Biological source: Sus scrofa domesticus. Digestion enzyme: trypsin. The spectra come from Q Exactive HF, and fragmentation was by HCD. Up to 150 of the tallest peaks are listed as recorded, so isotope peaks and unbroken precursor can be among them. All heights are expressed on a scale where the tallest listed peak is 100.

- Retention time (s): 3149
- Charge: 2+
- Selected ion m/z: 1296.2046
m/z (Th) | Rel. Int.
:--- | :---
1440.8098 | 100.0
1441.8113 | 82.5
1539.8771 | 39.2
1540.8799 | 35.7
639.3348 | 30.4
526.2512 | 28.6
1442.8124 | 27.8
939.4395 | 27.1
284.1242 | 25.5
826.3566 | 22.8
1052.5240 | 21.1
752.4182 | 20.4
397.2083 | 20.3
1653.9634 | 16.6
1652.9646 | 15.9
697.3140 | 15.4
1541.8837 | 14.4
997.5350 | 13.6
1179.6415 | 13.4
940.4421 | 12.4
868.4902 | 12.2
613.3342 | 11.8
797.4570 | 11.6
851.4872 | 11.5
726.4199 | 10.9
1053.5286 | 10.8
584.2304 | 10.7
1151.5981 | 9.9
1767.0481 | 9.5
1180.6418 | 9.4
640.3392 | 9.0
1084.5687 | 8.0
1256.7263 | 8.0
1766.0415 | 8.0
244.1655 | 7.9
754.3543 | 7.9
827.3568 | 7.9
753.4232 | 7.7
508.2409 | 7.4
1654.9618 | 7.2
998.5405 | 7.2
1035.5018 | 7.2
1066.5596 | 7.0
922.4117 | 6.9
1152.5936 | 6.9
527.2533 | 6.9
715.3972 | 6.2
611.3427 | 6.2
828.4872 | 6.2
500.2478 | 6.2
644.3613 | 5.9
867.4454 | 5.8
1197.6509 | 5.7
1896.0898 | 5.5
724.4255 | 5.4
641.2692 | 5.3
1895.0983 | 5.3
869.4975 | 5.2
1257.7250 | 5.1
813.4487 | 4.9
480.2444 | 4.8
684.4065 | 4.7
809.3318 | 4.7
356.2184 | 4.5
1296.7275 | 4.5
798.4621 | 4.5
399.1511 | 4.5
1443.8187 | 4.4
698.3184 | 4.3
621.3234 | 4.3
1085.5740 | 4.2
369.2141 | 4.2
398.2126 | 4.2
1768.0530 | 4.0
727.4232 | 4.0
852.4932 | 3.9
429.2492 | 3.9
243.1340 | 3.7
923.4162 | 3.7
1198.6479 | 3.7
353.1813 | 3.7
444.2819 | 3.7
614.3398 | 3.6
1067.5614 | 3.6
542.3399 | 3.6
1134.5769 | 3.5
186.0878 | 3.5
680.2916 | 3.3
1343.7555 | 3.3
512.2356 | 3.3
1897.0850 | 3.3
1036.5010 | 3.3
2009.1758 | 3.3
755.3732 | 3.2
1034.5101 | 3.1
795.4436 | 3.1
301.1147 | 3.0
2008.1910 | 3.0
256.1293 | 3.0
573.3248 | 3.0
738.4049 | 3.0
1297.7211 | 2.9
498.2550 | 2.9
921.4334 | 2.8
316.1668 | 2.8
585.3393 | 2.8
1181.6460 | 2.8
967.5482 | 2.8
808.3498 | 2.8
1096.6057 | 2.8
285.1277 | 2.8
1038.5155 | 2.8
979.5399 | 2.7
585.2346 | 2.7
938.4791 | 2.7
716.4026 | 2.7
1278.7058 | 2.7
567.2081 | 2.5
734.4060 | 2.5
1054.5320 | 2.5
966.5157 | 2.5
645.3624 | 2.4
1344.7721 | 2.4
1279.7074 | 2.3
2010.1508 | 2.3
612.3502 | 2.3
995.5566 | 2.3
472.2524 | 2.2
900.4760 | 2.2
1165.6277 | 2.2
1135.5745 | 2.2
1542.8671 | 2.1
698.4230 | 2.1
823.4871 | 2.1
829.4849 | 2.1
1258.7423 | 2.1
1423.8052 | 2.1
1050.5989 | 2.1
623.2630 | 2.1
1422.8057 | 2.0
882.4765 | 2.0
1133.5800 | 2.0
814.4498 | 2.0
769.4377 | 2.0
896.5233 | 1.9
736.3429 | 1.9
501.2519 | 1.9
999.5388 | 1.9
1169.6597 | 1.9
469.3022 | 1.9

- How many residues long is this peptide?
  A total of 25 residues.

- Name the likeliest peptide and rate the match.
  NADPGELELIVPSPAFILAAESLPK
Confidence in the match: very strong, 99%

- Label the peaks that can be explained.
  186.0878 (b2), 243.1340 (EL internal), 244.1655 (y2), 256.1293 (SPA internal), 284.1242 (ADP internal), 285.1277 (ADP internal M+1), 301.1147 (b3), 316.1668 (PAF internal), 353.1813 (PSPA internal), 356.2184 (LEL internal), 397.2083 (PGEL internal), 398.2126 (PGEL internal M+1), 399.1511 (DPGE internal), 429.2492 (PAFI internal), 444.2819 (y4), 469.3022 (LELI internal), 500.2478 (PSPAF internal), 501.2519 (PSPAF internal M+1), 526.2512 (PGELE internal), 527.2533 (PGELE internal M+1), 567.2081 (b6-NH3), 573.3248 (y5), 584.2304 (b6), 585.2346 (b6 M+1), 613.3342 (PSPAFI internal), 614.3398 (PSPAFI internal M+1), 639.3348 (PGELEL internal), 640.3392 (PGELEL internal M+1), 644.3613 (y6), 645.3624 (y6 M+1), 680.2916 (b7-NH3), 697.3140 (b7), 698.3184 (b7 M+1), 715.3972 (y7), 716.4026 (y7 M+1), 808.3498 (b8-H2O), 809.3318 (b8-NH3), 826.3566 (b8), 827.3568 (b8 M+1), 828.4872 (y8), 829.4849 (y8 M+1), 921.4334 (b9-H2O), 922.4117 (b9-NH3), 923.4162 (b9-NH3 M+1), 939.4395 (b9), 940.4421 (b9 M+1), 1034.5101 (b10-H2O), 1035.5018 (b10-NH3), 1036.5010 (b10-NH3 M+1), 1052.5240 (b10), 1053.5286 (b10 M+1), 1054.5320 (b10 M+2), 1133.5800 (b11-H2O), 1134.5769 (b11-NH3), 1135.5745 (b11-NH3 M+1), 1151.5981 (b11), 1152.5936 (b11 M+1), 1256.7263 (y12), 1257.7250 (y12 M+1), 1343.7555 (y13), 1422.8057 (y14-H2O), 1423.8052 (y14-H2O M+1), 1440.8098 (y14), 1441.8113 (y14 M+1), 1442.8124 (y14 M+2), 1443.8187 (y14 M+3), 1539.8771 (y15), 1540.8799 (y15 M+1), 1541.8837 (y15 M+2), 1652.9646 (y16), 1653.9634 (y16 M+1), 1654.9618 (y16 M+2), 1766.0415 (y17), 1767.0481 (y17 M+1), 1768.0530 (y17 M+2), 1895.0983 (y18), 1896.0898 (y18 M+1), 1897.0850 (y18 M+2), 2008.1910 (y19)

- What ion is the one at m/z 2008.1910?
  It is y19 at m/z 2008.1910: the last 19 residues (LELIVPSPAFILAAESLPK), charge 1+.

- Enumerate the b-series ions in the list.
  b2, b3, b6, b7, b8, b9, b10 and b11.